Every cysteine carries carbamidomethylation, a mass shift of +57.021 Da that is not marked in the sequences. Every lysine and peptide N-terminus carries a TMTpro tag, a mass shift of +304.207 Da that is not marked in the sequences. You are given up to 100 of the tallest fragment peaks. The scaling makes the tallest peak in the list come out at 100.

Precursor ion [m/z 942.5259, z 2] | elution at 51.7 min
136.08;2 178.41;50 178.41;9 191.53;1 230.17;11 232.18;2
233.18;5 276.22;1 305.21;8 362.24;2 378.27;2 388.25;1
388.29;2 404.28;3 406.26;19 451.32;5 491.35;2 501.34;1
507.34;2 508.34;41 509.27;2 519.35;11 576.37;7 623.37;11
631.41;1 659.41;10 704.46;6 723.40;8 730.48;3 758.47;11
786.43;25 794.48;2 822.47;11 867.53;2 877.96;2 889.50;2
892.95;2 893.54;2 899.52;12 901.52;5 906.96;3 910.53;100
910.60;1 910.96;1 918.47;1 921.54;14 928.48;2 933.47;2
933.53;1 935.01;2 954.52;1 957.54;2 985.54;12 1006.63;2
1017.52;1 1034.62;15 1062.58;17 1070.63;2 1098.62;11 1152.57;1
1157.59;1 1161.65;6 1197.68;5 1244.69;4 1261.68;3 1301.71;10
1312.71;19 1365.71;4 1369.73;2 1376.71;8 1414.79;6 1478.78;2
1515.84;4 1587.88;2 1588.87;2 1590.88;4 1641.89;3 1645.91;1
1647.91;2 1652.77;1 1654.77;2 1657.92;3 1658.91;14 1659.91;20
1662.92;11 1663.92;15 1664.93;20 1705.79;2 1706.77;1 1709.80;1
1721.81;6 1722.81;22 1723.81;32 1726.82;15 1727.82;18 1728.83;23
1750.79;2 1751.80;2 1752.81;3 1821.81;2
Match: TLGM[Oxidation]VYIYDGK
P(correct): 0.99
PTMs: oxidation on M4 | Share of listed intensity explained: 54% | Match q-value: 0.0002 | From protein: Integrin alpha-V (ITGAV, P06756) | Position in protein: 279-289 | Observed mass: 1883.037 Da | Residues whose order the peaks leave open: none
Explained peaks: 910.53: prec-CH4SO(2+); 508.34: y2; 786.43: y4; 1312.71: b9-CH4SO; 406.26: b1; 1062.58: y6; 1034.62: b7-CH4SO; 921.54: b6-CH4SO; 899.52: y5; 985.54: b6; 758.47: b5-CH4SO; 519.35: b2; 623.37: y3; 822.47: b5; 1098.62: b7; 1301.71: y9-CH4SO; 659.41: b4-CH4SO; 1376.71: b9; 305.21: tag ion; 723.40: b4; 576.37: b3; 1414.79: y10-CH4SO; 1161.65: y7; 1197.68: b8-CH4SO; 451.32: y1; 1365.71: y9; 1244.69: y8-CH4SO; 1261.68: b8; 794.48: a5; 1478.78: y10; 491.35: a2; 957.54: a6; 136.08: immonium Y; 1070.63: a7; 1369.73: b10-CH4SO; 378.27: a1; 501.34: b2-H2O; 933.53: prec-H2O(2+)

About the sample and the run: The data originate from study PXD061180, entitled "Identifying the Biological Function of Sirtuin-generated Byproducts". Species of origin: Homo sapiens. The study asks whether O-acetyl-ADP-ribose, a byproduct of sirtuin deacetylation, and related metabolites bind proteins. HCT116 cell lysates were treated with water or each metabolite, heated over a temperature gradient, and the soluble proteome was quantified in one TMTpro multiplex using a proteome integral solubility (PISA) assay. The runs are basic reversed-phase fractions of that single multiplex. Sample details: strain: HCT116; material: cell lysate; extract: soluble fraction after 48-58 °C heat gradient; multiplexed treatments: water control, O-acetyl-ADP-ribose, ADP-ribose, nicotinamide, NAD, AMP (1 mM each). Protease for the digest: trypsin. Acquired on Orbitrap Fusion Lumos with HCD.